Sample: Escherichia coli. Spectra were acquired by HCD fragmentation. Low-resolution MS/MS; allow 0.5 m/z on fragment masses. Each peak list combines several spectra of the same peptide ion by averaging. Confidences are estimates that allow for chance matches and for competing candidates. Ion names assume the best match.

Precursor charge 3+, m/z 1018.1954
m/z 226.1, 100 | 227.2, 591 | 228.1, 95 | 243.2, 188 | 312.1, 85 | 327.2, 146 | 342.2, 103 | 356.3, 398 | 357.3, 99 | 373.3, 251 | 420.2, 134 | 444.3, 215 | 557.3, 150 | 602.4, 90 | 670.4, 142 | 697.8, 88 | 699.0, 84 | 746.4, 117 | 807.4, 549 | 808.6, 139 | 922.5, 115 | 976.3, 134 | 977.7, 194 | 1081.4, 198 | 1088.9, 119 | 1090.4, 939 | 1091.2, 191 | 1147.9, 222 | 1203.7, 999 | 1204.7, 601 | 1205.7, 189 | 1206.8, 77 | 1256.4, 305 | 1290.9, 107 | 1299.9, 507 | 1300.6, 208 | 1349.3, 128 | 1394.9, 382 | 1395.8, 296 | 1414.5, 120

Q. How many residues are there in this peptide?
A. The peptide is 28 residues long.

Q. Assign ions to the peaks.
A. 373.3 y3; 444.3 y4; 557.3 y5; 670.4 y6; 807.4 y7; 922.5 y8; 1394.9 y13; 977.7 y18 2+; 1090.4 y20 2+; 1147.9 y21 2+; 1256.4 y23 2+; 1299.9 y24 2+; 1349.3 y25 2+; 227.2 b2; 356.3 b3; 746.4 y14-H2O 2+; 357.3 b3 13C; 808.6 y7 13C; 1395.8 y13 13C

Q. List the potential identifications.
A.
* ILEVSGC[Carbamidomethyl]DPQTTELDGKPL[Label:13C(6)]ADHLLAPTR, 0.99